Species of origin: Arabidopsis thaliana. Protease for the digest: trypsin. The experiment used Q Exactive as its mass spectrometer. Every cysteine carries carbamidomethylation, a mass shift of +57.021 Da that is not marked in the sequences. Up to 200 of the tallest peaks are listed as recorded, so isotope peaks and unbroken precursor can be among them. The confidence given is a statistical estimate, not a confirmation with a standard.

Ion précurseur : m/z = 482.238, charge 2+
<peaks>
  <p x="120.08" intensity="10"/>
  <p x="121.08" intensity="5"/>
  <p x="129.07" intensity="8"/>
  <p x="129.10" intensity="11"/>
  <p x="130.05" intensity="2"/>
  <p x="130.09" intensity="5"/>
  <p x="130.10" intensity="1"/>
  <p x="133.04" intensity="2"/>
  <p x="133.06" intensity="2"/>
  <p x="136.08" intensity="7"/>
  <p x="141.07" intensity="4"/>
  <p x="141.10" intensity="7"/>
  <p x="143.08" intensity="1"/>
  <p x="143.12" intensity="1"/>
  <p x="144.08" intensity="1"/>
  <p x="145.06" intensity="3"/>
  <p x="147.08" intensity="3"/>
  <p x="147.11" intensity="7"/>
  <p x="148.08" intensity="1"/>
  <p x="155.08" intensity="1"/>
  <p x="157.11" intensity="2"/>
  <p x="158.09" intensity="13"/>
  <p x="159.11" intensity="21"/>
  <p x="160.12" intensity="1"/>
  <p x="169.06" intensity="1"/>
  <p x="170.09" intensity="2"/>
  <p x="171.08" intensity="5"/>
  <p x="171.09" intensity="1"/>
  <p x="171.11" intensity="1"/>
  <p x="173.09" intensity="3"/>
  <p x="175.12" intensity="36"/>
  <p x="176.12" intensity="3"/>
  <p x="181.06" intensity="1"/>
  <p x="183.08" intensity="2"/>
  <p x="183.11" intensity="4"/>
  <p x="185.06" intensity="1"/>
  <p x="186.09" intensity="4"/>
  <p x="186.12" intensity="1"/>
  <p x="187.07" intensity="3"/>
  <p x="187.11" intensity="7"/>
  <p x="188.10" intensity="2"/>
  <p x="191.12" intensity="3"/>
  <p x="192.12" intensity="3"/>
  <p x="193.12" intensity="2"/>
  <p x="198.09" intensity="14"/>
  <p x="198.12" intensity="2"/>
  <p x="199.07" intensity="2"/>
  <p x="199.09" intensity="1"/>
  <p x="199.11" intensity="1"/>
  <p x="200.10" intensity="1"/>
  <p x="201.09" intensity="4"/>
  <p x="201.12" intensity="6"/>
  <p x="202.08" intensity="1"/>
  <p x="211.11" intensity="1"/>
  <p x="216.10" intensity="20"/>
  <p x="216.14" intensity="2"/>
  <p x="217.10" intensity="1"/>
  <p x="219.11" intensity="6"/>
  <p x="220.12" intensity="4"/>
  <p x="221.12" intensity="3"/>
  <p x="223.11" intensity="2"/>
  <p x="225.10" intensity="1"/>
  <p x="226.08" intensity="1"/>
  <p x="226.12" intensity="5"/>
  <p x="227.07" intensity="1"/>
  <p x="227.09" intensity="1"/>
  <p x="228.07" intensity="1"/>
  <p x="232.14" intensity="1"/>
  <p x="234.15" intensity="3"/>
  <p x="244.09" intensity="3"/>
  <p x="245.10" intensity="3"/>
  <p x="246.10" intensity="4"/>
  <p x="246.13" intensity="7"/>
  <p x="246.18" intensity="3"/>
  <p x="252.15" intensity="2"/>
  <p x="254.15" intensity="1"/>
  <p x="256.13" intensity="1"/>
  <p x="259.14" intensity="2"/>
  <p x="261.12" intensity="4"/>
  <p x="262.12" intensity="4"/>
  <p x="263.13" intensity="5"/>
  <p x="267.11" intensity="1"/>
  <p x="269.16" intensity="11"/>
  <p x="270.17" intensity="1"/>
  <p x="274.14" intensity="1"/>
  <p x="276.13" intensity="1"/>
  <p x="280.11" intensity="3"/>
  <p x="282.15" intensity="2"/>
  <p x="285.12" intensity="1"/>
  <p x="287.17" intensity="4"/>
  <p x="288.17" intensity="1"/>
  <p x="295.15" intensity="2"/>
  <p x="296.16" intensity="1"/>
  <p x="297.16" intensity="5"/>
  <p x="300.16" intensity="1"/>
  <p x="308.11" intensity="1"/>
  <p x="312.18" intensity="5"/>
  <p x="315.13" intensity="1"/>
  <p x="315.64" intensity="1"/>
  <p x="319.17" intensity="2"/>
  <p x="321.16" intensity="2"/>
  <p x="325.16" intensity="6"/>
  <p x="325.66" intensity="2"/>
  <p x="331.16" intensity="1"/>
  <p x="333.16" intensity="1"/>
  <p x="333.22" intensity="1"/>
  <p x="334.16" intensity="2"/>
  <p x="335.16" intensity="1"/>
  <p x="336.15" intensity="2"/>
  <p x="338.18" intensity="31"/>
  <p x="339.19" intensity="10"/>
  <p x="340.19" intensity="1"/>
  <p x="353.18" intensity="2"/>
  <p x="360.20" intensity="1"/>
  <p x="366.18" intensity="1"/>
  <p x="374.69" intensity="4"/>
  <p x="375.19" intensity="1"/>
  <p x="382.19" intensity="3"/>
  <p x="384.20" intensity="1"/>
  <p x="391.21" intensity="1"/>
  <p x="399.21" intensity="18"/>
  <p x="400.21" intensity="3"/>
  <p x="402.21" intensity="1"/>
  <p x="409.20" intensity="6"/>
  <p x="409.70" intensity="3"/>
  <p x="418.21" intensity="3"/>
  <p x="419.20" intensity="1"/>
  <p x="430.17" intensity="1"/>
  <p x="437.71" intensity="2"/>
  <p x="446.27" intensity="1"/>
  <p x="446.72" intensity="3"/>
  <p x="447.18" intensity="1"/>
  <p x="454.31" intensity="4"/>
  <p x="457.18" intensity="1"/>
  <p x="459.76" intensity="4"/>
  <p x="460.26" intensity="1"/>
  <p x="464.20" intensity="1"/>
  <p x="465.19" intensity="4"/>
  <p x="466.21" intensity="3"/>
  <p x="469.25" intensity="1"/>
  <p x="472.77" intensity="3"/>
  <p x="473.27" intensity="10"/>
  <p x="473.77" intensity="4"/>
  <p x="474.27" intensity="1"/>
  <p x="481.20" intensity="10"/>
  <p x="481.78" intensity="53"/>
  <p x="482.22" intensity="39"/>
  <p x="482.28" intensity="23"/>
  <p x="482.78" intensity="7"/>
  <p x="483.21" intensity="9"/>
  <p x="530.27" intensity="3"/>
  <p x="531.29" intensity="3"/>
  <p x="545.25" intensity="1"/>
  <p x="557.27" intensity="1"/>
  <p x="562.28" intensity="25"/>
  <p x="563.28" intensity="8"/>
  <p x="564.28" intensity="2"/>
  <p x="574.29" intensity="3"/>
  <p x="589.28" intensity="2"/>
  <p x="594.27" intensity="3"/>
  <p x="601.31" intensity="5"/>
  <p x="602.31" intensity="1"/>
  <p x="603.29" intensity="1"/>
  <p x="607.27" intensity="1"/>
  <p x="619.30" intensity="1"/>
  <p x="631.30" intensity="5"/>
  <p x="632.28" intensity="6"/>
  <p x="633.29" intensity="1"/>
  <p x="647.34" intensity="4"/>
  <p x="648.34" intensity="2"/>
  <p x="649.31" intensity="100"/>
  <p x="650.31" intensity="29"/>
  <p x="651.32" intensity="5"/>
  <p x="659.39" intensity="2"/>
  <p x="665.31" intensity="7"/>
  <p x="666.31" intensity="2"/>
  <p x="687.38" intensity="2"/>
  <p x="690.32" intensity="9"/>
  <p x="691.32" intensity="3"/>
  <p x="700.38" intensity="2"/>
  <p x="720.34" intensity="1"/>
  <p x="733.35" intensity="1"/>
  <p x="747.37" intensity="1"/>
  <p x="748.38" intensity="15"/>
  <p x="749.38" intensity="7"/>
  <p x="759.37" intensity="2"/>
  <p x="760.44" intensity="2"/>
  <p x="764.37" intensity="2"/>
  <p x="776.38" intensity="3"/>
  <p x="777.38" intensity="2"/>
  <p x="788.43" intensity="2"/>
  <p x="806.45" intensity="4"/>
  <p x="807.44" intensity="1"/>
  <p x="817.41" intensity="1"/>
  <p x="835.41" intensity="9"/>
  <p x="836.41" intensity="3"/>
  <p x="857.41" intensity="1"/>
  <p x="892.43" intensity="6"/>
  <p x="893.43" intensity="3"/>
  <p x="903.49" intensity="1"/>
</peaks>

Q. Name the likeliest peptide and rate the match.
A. AGSVSYSHR
Assignment confidence: 99%

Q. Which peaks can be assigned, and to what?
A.
129.07: b2
136.08: immonium Y
145.06: GS internal
157.11: y1-H2O
158.09: y1-NH3
159.11: SV-CO internal
160.12: SV-CO internal isotope
175.12: y1
176.12: y1 isotope
187.11: SV internal
188.10: a3
198.09: b3-H2O
199.09: b3-H2O isotope
216.10: b3
217.10: b3 isotope
225.10: SH internal
256.13: SVS-H2O internal
274.14: SVS internal
295.15: y2-NH3
297.16: b4-H2O
312.18: y2
325.16: y5++
325.66: y5++ isotope
331.16: GSVS internal
366.18: y6-NH3++
374.69: y6++
375.19: y6++ isotope
382.19: y3-NH3
399.21: y3
400.21: y3 isotope
409.20: y7-H2O++
409.70: y7-H2O++ isotope
418.21: y7++
437.71: y8-H2O++
446.72: y8++
545.25: y4-NH3
562.28: y4
563.28: y4 isotope
564.28: y4 2nd isotope
631.30: y5-H2O
632.28: y5-NH3
633.29: y5-NH3 isotope
649.31: y5
650.31: y5 isotope
651.32: y5 2nd isotope
748.38: y6
749.38: y6 isotope
835.41: y7
836.41: y7 isotope
892.43: y8
893.43: y8 isotope

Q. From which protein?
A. Aspartyl aminopeptidase-like protein (Q8LF32), residues 136 to 144; the same sequence is also encoded elsewhere (other genes: 1).

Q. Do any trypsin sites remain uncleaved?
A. Missed sites: 0.